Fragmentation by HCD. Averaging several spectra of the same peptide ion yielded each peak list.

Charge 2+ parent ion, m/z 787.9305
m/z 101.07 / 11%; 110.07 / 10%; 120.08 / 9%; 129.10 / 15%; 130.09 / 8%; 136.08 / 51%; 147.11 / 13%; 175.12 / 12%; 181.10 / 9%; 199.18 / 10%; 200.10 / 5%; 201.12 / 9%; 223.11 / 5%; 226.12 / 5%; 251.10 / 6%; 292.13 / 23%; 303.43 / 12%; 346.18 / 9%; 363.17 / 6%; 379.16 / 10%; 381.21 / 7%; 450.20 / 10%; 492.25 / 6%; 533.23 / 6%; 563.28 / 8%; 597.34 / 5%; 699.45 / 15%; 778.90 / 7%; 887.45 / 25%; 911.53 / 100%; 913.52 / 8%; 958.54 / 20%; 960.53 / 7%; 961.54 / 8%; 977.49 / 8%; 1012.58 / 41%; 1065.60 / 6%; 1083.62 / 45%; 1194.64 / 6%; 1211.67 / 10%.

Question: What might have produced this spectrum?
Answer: ISYQATPDLNLALR [99%]

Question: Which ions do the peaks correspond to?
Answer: 175.12 -> y1, 699.45 -> y6, 911.53 -> y8, 1012.58 -> y9, 1083.62 -> y10, 1211.67 -> y11, 201.12 -> b2, 492.25 -> b4, 563.28 -> b5, 1065.60 -> y10-H2O, 1194.64 -> y11-NH3, 597.34 -> y11-H2O^2, 346.18 -> b3-H2O, 200.10 -> QA internal, 223.11 -> SY-CO internal, 251.10 -> SY internal, 292.13 -> YQ internal, 363.17 -> YQA internal, 379.16 -> SYQ internal, 450.20 -> SYQA internal, 101.07 -> Imm-Q, 136.08 -> Imm-Y

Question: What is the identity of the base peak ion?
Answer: The ion y8 accounts for m/z 911.53: the last 8 residues (PDLNLALR), charge 1+.